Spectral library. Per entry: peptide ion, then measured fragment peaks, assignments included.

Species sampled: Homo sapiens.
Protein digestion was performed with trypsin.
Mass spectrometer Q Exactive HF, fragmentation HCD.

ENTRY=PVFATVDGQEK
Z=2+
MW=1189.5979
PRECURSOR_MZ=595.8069
m/z | intensité (%) | attribution
120.081 | 17 | immonium F
129.102 | 83 | y1-18
130.087 | 8 | y1-17
136.076 | 24 | 
147.113 | 17 | y1
156.076 | 5 | 
158.092 | 3 | 
159.092 | 18 | 
169.134 | 100 | a2
170.060 | 19 | 
173.128 | 3 | 
175.119 | 19 | 
185.092 | 5 | 
187.144 | 4 | 
191.118 | 4 | 
197.128 | 54 | b2
197.162 | 8 | 
199.181 | 8 | 
200.103 | 3 | 
201.124 | 5 | 
204.113 | 6 | 
204.135 | 5 | 
215.139 | 4 | 
219.113 | 3 | 
219.149 | 4 | 
224.176 | 3 | 
226.119 | 4 | 
226.154 | 5 | 
228.134 | 9 | 
242.186 | 5 | 
244.166 | 22 | 
246.156 | 4 | 
249.160 | 8 | 
258.145 | 5 | y2-18
260.143 | 4 | 
267.108 | 5 | 
276.154 | 5 | y2
277.155 | 6 | 
278.155 | 6 | 
279.135 | 14 | 
280.137 | 18 | 
288.203 | 13 | 
294.182 | 6 | 
297.123 | 6 | 
298.119 | 8 | 
302.150 | 3 | internal FAT-18
304.164 | 5 | 
315.137 | 5 | 
317.219 | 6 | 
318.182 | 5 | internal VFA
320.162 | 4 | internal FAT
337.260 | 4 | 
344.197 | 15 | b3
351.204 | 6 | 
352.199 | 4 | 
355.070 | 3 | 
357.069 | 5 | 
367.166 | 5 | 
386.204 | 3 | y3-18
401.218 | 4 | 
407.199 | 5 | 
415.236 | 4 | b4
444.207 | 3 | y4-17
448.219 | 4 | 
461.235 | 32 | y4
489.234 | 4 | y9-17^2
529.296 | 3 | 
529.801 | 5 | 
546.272 | 5 | 
565.264 | 4 | 
576.262 | 19 | y5
580.311 | 5 | 
587.269 | 4 | 
587.819 | 7 | 
588.303 | 3 | 
675.332 | 12 | y6
701.323 | 3 | 
708.369 | 11 | 
746.394 | 9 | 
776.376 | 22 | y7
799.422 | 4 | 
829.399 | 3 | y8-18
830.390 | 3 | y8-17
837.410 | 25 | 
847.415 | 24 | y8
859.444 | 4 | 
874.452 | 12 | 
875.456 | 14 | 
912.492 | 4 | 
929.495 | 8 | 
930.497 | 9 | 
950.493 | 36 | 
962.472 | 6 | 
976.478 | 6 | y9-18
977.467 | 5 | 
985.489 | 5 | 
986.491 | 7 | 
994.484 | 51 | y9
1063.575 | 24 | 
1093.554 | 9 | y10
//
Est. probability: 0.99